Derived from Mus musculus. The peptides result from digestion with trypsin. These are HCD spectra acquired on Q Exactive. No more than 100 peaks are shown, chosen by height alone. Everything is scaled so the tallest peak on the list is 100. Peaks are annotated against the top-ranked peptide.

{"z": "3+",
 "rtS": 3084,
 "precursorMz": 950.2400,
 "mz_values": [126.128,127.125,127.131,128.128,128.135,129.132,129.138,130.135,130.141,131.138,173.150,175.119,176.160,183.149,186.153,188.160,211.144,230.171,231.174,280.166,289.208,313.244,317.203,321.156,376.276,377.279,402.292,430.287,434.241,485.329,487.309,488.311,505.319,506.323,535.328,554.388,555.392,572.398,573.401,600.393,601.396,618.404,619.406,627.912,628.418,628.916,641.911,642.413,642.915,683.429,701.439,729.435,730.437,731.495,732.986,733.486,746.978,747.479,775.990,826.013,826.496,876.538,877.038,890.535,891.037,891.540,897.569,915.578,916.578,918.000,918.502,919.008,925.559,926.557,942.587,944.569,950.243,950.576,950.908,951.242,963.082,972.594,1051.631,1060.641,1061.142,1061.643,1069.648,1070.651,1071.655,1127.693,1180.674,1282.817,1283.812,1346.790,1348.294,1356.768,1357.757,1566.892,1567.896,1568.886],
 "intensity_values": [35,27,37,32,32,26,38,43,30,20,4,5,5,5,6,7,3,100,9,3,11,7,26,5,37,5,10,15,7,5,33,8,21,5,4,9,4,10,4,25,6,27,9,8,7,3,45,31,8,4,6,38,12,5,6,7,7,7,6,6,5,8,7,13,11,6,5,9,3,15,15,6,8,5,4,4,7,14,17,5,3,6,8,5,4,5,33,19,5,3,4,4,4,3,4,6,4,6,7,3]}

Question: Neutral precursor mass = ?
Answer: 2847.698 Da [(m/z − 1.00728) × 3].

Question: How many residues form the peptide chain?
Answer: 21 residues.

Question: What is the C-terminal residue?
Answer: Lysine [K].

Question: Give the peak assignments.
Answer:
- y1 +K(tmt), 376.276
- y2 +E, 505.319
- y3 +L, 618.404
- y4 +I, 731.495
- y6 +PS, 915.578
- y7 +G, 972.594
- y8 +P, 1069.648
- y8²⁺, 535.328
- y11 +GTE, 1356.768
- y13 +PI, 1566.892
- y16²⁺ +PVK(tmt), 1060.641
- b1 +(tmt)-S, 317.203
- b2 +L, 430.287
- b3 +G, 487.309
- b4 +I, 600.393
- b5 +E, 729.435
- b6 +P, 826.496
- b7 +V, 925.559
- b8 +K(tmt), 1282.817
- b8²⁺, 641.911
- b10²⁺ +PI, 746.978
- b12²⁺ +GT, 826.013
- b13²⁺ +E, 890.535
- y6-H2O, 897.569
- y8-H2O, 1051.631
- y9-H2O, 1180.674
- a1, 289.208
- a2, 402.292
- a4, 572.398
- a5, 701.439
- p-NH3³⁺, 944.569
- p³⁺, 950.243
- PI-CO internal, 183.149
- PI internal, 211.144
- PVK(tmt) internal, 554.388
- EPVK(tmt) internal, 683.429
- tag ion, 230.171
- reporter, 126.128
- reporter, 127.125
- reporter, 127.131
- reporter, 128.128
- reporter, 128.135
- reporter, 129.132
- reporter, 129.138
- reporter, 130.135
- reporter, 130.141
- reporter, 131.138
- tag ion 13C, 231.174
- y1 13C, 377.279
- b3 13C, 488.311
- y2 13C, 506.323
- PVK(tmt) internal 13C, 555.392
- a4 13C, 573.401
- b4 13C, 601.396
- y3 13C, 619.406
- b8²⁺ 13C, 642.413
- b8²⁺ 13C2, 642.915
- b5 13C, 730.437
- b10²⁺ 13C, 747.479
- b13²⁺ 13C, 891.037
- b13²⁺ 13C2, 891.540
- y6 13C, 916.578
- b7 13C, 926.557
- p³⁺ 13C, 950.576
- p³⁺ 13C2, 950.908
- p³⁺ 13C3, 951.242
- y16²⁺ 13C, 1061.142
- y16²⁺ 13C2, 1061.643
- y8 13C, 1070.651
- y8 13C2, 1071.655
- b8 13C, 1283.812
- y13 13C, 1567.896

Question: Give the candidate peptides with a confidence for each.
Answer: (tmt)-SLGIEPVK(tmt)PIGTEPGPSILEK(tmt)
Confidence in the match: 0.99
Also possible: none

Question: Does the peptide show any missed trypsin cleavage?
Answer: None were missed.

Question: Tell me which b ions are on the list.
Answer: b1, b2, b3, b4, b5, b6, b7, b8, b10, b12 and b13.

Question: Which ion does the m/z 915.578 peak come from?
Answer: Ion y6 is the peak at m/z 915.578: the last 6 residues (PSILEK), charge 1+.